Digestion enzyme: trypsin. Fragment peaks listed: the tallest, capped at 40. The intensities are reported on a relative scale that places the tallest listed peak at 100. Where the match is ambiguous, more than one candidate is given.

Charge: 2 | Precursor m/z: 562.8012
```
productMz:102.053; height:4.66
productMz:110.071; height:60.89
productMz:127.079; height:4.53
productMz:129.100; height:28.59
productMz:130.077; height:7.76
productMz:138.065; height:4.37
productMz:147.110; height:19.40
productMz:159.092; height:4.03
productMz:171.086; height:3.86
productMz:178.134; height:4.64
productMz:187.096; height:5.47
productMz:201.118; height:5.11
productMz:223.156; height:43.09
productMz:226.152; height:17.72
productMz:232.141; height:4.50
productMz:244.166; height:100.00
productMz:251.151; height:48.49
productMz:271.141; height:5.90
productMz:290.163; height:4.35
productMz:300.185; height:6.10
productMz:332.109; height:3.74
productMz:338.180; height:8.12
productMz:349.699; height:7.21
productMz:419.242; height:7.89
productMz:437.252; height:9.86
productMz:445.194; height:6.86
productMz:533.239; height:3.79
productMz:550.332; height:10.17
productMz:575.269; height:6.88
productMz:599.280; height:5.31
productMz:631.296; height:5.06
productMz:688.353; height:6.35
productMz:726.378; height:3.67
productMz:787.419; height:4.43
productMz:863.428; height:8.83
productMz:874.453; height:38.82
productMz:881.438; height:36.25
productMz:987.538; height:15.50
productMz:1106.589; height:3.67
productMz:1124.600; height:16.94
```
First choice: HLSVISEDPK (secure, 99%)
Mods: none
Molecular formula: C49H81N13O17
Monoisotopic mass: 1123.5873 Da
Error: +0.5 ppm
Explained intensity: 73%
Bonds covered: 6 of 9
Order not shown by the fragments: S6-D8, P9-K10
Explained peaks:
* 110.07 = H immonium
* 223.16 = a2
* 244.17 = y2
* 251.15 = b2
* 332.11 = int. SED
* 338.18 = b3
* 419.24 = b4-H2O
* 437.25 = b4
* 445.19 = int. ISED
* 550.33 = b5
* 575.27 = y5
* 688.35 = y6
* 787.42 = y7
* 863.43 = b8-H2O
* 874.45 = y8
* 881.44 = b8
* 987.54 = y9
* 1124.60 = precursor